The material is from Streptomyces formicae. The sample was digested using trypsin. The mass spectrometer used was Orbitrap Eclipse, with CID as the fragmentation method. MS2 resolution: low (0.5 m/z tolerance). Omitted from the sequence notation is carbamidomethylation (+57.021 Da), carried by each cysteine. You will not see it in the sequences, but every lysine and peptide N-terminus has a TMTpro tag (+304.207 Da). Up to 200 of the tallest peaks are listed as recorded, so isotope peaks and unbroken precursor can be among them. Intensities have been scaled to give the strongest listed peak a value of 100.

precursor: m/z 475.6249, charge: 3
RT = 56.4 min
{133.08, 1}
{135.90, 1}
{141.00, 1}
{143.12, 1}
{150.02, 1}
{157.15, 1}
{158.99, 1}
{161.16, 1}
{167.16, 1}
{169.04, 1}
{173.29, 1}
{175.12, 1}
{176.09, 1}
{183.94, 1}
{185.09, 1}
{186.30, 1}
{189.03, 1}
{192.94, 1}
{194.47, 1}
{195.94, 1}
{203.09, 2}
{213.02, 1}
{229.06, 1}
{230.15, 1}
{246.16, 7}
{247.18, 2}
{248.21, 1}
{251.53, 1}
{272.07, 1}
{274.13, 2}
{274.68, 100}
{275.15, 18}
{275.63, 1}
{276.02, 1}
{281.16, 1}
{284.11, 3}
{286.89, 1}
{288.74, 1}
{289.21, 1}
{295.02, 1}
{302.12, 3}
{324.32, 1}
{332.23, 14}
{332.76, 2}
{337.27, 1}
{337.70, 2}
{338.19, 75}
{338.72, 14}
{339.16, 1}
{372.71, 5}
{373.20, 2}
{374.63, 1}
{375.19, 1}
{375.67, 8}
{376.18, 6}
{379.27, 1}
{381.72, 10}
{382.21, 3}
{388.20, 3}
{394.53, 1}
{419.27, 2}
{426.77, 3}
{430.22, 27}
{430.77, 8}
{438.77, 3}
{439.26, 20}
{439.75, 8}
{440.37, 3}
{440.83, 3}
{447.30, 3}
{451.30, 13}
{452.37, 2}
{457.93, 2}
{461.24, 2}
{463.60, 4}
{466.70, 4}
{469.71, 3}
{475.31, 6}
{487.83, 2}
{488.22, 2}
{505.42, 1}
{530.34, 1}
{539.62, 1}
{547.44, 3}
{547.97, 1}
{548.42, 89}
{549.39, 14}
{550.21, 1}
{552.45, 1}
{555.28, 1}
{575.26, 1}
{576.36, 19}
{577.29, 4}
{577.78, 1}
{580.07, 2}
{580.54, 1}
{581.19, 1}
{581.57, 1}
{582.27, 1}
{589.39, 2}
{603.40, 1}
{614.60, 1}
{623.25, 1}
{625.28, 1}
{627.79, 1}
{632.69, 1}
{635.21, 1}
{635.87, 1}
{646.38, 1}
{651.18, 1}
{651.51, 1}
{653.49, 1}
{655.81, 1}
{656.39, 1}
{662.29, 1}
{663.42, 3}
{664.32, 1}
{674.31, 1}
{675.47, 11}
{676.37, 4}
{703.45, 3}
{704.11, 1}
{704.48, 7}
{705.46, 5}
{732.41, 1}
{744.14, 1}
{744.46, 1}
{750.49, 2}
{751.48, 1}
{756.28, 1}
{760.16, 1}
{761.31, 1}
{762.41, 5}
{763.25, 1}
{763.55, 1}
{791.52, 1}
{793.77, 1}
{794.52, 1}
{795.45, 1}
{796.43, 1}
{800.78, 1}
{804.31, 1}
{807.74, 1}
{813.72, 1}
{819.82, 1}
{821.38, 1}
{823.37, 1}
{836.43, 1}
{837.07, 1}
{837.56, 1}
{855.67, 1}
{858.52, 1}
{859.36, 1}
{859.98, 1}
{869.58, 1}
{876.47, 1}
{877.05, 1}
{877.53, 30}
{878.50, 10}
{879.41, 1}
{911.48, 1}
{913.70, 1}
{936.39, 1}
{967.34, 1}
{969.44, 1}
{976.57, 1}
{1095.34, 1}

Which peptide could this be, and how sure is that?
SLAVSDPK
Estimated confidence: 99%
Alternative assignments: nothing close

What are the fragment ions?
274.68 is y2++, 332.23 is y3++, 338.19 is b4++, 372.71 is b5-H2O++, 375.67 is y4++, 381.72 is b5++, 430.22 is b6-H2O++, 439.26 is b6++, 451.30 is y1+, 452.37 is y1+ isotope, 548.42 is y2+, 549.39 is y2+ isotope, 576.36 is b3+, 577.29 is b3+ isotope, 663.42 is y3+, 664.32 is y3+ isotope, 675.47 is b4+, 676.37 is b4+ isotope, 750.49 is y4+, 751.48 is y4+ isotope, 762.41 is b5+, 763.25 is b5+ isotope, 877.53 is b6+, 878.50 is b6+ isotope

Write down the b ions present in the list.
b3, b4, b5 and b6.

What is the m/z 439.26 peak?
Peak m/z 439.26 -> b6++: the first 6 residues (SLAVSD), charge 2+.